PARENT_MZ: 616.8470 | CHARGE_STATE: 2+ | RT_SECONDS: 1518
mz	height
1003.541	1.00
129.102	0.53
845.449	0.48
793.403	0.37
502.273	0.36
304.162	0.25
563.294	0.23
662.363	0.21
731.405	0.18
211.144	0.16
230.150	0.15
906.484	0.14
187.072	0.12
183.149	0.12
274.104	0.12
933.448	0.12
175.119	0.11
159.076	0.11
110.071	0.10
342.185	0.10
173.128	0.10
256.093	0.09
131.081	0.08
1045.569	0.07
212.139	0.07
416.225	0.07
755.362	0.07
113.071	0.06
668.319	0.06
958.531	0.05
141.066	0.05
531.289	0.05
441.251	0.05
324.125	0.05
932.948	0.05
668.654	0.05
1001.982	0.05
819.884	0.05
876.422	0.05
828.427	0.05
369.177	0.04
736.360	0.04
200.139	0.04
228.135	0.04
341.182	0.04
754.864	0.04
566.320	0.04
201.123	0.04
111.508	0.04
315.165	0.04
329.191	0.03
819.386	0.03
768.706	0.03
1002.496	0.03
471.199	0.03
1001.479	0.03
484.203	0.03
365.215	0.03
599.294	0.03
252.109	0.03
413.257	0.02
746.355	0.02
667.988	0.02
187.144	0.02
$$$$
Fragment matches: 175.119 -> y1, 183.149 -> int(PL-CO), 211.144 -> int(PL), 212.139 -> b2-H2O, 230.150 -> b2, 329.191 -> y3, 342.185 -> int(PLM), 416.225 -> y4, 441.251 -> int(PLMV), 502.273 -> y9^2+, 563.294 -> y5, 566.320 -> y10^2+, 662.363 -> y6, 793.403 -> y7, 906.484 -> y8, 1003.541 -> y9
Candidate peptides:
1. TKPLMVFSPGR (prob. 99%)
PTMs: none; Elemental formula: C56H93N15O14S; Precursor error: +3.8 ppm; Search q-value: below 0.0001; Protein: Galactokinase (Celly_2359, F0RGX3); Position in protein: 19-29; Measured neutral mass: 1231.679 Da; Residues whose order the peaks leave open: P9-G10

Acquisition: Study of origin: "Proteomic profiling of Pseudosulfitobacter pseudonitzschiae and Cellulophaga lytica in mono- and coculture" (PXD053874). Species listed for the study: Cellulophaga lytica and Pseudosulfitobacter pseudonitzschiae. Sample conditions: material: cells from agar colonies; medium: RMAR agar (1.2% agar). Protease: trypsin. Acquisition: HCD on Orbitrap Exploris 480.